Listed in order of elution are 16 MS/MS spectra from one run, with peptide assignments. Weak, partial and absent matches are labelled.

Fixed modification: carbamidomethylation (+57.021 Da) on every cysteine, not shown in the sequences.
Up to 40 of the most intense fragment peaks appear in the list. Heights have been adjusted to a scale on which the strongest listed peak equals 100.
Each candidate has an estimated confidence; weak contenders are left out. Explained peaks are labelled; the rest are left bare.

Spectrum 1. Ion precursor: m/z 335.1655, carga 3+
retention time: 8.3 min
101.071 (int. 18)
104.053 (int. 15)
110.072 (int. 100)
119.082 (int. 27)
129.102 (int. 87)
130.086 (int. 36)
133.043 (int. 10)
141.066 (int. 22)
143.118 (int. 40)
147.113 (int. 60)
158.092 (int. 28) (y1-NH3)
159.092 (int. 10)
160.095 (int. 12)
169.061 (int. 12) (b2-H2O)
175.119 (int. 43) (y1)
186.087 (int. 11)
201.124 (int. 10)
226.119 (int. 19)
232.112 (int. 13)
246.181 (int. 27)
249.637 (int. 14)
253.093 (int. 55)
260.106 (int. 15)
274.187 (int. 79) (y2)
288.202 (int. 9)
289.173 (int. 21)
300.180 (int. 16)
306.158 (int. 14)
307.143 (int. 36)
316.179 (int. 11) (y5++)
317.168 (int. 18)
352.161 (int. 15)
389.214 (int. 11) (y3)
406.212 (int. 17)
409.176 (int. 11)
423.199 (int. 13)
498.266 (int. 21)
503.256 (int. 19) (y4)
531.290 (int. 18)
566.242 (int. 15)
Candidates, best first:
1. EGADKNDVR, probability 90%

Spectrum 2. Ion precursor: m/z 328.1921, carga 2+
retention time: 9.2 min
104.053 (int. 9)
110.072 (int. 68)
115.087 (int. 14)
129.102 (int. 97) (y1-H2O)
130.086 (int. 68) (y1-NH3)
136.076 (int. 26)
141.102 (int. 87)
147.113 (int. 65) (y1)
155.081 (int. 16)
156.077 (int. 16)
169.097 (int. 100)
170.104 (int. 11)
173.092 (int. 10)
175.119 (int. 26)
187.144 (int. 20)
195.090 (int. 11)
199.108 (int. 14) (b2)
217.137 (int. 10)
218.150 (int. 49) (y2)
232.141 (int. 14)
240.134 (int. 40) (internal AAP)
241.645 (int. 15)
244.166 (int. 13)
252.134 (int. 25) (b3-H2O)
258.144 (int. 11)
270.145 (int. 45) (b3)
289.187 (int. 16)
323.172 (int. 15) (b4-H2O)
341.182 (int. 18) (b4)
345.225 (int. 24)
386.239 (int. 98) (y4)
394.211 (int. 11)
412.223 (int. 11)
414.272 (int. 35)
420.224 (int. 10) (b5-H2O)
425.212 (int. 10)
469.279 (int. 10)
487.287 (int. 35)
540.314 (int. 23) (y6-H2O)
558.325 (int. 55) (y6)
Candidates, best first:
1. PTAAPAK, probability 40%
2. TPAAPAK, probability 20%

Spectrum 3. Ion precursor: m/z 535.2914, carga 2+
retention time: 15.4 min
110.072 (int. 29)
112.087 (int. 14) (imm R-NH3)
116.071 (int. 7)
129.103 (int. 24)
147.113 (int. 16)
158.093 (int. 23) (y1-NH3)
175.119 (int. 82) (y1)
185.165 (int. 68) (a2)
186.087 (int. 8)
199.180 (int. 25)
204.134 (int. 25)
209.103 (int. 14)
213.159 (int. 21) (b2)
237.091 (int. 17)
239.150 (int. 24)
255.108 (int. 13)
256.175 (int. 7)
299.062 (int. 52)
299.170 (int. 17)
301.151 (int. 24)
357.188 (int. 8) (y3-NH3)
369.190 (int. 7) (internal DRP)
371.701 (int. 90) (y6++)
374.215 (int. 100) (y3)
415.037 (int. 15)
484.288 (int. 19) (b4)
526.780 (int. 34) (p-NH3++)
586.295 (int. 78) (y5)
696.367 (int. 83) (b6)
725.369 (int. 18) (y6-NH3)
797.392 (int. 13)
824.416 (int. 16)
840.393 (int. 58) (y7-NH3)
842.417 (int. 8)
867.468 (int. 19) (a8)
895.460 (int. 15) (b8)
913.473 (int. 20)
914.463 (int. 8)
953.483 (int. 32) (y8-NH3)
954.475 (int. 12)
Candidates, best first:
1. VLDRPDQAR, probability 95%

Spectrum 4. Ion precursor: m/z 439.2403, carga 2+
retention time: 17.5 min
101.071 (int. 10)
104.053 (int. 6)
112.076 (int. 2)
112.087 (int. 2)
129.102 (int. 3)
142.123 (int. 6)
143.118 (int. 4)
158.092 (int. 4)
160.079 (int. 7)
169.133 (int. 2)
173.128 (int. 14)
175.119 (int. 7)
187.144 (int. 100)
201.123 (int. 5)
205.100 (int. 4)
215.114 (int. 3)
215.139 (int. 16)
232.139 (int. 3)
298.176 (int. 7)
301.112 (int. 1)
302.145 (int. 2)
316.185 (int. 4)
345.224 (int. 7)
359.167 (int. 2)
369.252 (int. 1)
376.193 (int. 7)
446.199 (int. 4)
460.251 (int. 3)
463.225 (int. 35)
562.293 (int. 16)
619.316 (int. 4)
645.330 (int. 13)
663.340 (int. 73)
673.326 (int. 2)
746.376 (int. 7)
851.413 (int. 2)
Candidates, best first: unknown

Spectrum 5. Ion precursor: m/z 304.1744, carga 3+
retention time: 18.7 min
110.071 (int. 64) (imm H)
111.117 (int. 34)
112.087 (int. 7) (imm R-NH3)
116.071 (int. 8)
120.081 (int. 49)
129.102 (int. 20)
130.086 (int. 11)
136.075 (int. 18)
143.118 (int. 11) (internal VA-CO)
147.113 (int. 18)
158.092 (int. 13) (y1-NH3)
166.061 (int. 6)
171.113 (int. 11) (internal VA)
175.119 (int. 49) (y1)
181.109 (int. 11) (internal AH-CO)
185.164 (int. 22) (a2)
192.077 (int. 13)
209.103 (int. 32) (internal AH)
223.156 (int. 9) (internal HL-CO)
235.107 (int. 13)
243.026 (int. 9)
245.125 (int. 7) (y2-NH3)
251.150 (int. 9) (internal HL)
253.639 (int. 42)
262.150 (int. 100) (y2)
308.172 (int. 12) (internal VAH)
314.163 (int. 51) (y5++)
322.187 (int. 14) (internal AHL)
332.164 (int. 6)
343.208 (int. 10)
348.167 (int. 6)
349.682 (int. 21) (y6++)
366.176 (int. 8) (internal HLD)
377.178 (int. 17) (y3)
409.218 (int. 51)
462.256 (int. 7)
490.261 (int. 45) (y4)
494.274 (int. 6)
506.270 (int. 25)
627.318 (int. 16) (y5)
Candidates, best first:
1. LVAHLDSR, probability 98%

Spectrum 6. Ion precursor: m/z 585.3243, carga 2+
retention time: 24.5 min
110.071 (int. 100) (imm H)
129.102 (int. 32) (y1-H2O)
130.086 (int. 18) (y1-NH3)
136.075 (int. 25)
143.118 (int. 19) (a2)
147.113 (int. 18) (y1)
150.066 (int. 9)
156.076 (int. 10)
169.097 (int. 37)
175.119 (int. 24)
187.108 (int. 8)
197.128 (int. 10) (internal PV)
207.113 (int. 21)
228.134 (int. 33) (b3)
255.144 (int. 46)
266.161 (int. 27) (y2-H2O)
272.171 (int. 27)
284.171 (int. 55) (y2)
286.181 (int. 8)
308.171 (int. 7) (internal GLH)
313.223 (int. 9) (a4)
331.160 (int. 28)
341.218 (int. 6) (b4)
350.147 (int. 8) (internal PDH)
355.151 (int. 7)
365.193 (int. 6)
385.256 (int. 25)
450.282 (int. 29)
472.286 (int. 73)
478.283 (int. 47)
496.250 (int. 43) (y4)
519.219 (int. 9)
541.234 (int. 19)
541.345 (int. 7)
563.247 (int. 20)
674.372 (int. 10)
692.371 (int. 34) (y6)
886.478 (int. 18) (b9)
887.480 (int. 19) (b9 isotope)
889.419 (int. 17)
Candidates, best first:
1. GLGLHPVPDHK, probability 90%

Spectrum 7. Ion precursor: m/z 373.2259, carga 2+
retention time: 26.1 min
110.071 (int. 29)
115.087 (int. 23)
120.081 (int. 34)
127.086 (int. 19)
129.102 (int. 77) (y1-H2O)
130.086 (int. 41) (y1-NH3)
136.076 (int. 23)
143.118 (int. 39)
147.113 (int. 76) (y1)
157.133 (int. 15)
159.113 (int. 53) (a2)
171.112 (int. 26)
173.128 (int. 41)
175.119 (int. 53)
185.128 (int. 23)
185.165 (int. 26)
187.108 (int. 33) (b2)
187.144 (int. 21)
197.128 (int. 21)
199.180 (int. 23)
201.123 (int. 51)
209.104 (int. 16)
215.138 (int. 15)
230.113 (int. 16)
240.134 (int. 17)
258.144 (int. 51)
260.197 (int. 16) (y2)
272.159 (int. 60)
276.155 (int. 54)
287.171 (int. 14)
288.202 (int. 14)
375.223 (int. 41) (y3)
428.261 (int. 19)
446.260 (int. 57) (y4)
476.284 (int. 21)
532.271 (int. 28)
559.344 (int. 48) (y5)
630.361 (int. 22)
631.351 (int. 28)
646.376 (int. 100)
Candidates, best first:
1. SVLADIK, probability 55%
2. VSALEVK, probability 25%
3. VAISVEK, probability 10%

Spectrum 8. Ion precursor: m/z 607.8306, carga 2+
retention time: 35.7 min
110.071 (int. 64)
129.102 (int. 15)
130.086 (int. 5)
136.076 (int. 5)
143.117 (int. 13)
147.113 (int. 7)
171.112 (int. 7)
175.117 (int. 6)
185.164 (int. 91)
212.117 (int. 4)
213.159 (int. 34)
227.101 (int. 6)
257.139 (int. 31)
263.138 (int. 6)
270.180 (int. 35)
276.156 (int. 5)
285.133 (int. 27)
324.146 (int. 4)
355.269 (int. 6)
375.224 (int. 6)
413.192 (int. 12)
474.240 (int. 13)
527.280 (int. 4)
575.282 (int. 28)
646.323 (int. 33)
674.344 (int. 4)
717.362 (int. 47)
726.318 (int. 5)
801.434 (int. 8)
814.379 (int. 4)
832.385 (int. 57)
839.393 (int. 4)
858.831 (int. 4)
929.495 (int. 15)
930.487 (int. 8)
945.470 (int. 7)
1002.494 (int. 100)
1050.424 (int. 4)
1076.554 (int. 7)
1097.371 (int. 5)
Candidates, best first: unidentified

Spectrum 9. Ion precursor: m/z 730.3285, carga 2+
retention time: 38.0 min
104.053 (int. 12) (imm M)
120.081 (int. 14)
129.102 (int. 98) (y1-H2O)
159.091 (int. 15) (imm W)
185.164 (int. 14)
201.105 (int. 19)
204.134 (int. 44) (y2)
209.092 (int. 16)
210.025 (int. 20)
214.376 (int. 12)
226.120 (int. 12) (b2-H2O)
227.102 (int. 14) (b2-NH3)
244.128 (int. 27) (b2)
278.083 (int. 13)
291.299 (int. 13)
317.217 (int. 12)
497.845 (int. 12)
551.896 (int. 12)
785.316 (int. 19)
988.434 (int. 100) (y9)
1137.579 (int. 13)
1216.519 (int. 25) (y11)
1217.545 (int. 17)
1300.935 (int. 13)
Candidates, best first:
1. KDPMPDAAEWDGK, probability 85%

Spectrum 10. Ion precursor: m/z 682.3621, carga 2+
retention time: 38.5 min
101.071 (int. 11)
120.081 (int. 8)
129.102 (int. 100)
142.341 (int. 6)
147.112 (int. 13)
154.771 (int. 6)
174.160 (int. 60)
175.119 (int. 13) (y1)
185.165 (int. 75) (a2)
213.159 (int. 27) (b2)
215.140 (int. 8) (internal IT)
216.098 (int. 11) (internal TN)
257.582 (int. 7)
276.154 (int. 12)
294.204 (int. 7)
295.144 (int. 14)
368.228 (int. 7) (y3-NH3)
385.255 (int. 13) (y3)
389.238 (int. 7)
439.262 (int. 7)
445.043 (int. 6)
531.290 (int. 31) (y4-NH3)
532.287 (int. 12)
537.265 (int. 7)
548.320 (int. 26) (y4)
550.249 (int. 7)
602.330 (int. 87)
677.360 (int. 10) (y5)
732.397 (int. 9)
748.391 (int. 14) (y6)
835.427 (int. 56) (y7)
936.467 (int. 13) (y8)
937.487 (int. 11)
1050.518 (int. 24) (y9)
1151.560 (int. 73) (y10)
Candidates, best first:
1. VITNTSAEYPLR, probability 99%

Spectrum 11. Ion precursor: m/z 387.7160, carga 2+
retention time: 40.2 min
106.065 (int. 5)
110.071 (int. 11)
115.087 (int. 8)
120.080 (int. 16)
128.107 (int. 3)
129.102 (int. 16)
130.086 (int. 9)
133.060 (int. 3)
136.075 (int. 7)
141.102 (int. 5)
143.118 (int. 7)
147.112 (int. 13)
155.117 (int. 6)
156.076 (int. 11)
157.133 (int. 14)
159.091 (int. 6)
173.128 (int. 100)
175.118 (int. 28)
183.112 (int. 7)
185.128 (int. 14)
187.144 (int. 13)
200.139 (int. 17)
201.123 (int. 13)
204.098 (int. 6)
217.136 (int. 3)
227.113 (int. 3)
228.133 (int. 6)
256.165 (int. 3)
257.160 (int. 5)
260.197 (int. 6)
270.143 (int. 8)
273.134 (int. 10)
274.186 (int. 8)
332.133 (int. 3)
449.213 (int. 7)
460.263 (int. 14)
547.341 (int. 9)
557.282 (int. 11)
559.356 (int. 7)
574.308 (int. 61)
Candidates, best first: not identified

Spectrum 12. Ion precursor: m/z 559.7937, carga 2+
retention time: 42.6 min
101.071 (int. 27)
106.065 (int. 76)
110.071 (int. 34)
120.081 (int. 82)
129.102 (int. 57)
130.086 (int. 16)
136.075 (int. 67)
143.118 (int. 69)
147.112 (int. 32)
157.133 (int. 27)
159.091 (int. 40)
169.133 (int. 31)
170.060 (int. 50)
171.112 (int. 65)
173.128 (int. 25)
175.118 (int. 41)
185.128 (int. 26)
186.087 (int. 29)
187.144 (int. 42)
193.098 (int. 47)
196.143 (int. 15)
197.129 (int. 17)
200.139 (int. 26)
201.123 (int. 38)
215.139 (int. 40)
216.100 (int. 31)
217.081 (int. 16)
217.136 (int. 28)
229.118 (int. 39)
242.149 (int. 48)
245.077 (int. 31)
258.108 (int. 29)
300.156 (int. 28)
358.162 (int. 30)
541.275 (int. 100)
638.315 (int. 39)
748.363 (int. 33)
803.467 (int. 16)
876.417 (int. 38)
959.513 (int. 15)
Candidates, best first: unassigned

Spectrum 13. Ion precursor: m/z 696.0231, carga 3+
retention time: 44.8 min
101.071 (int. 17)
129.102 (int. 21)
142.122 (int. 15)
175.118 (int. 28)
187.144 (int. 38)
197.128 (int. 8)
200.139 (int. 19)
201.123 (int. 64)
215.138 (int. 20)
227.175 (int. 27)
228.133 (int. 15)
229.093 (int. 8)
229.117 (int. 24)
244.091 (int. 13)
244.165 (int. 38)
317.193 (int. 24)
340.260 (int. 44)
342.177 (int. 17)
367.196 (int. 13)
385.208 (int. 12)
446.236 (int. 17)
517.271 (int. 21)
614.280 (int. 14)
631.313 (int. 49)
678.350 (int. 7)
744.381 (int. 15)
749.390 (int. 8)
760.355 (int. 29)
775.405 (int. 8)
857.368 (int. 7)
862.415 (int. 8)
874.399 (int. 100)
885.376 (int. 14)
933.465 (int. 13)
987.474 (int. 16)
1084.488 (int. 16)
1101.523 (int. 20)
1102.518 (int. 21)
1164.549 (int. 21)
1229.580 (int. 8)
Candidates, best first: no reliable match

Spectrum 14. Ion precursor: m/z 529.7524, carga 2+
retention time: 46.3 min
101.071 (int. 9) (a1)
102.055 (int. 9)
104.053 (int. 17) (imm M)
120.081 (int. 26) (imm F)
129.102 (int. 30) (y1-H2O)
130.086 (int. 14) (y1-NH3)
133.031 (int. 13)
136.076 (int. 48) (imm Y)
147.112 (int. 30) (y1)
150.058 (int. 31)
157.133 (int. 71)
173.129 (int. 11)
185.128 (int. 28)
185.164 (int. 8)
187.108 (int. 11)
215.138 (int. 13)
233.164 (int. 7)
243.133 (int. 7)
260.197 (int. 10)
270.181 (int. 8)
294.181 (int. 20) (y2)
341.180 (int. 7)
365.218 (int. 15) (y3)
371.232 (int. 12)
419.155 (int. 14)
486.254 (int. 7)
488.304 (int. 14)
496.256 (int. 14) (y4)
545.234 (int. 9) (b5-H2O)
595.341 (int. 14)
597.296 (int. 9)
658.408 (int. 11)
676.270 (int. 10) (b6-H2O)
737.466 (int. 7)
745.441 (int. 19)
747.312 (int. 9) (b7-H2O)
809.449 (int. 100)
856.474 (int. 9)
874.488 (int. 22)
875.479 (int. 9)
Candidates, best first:
1. QGDYVMAFK, probability 85%

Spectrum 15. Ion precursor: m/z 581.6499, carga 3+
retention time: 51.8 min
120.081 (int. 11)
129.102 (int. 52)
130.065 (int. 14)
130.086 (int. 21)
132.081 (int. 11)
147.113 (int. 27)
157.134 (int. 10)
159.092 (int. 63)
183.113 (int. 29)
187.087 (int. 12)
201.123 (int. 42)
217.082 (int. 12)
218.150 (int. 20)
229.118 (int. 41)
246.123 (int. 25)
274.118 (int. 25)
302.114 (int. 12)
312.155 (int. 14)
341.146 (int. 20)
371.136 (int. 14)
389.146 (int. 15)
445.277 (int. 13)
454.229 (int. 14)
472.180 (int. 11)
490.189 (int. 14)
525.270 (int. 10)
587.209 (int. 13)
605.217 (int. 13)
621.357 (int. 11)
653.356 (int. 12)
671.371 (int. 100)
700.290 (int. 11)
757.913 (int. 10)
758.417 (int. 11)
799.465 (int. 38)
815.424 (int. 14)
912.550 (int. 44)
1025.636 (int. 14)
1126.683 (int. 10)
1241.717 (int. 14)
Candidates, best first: not identified

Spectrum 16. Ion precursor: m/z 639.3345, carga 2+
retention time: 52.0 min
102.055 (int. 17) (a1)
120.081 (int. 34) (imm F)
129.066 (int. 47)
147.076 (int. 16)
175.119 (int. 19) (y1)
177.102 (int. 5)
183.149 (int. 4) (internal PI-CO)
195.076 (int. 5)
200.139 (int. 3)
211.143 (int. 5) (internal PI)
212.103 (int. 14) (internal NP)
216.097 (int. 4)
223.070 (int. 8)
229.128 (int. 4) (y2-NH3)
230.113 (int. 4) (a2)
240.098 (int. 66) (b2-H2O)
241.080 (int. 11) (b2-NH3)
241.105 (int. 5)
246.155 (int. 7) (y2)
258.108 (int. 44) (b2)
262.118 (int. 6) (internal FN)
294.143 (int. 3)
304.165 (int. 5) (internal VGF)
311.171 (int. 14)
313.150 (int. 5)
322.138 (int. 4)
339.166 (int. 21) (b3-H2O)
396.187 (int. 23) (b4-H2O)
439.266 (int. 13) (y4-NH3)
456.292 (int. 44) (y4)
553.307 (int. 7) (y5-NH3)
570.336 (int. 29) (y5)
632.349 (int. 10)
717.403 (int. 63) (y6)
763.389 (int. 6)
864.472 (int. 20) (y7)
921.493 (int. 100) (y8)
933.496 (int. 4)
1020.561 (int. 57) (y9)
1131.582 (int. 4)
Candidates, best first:
1. EQVGFFNPIAR, probability 99%

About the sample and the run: The proteins underwent trypsin digestion. The data come from Q Exactive.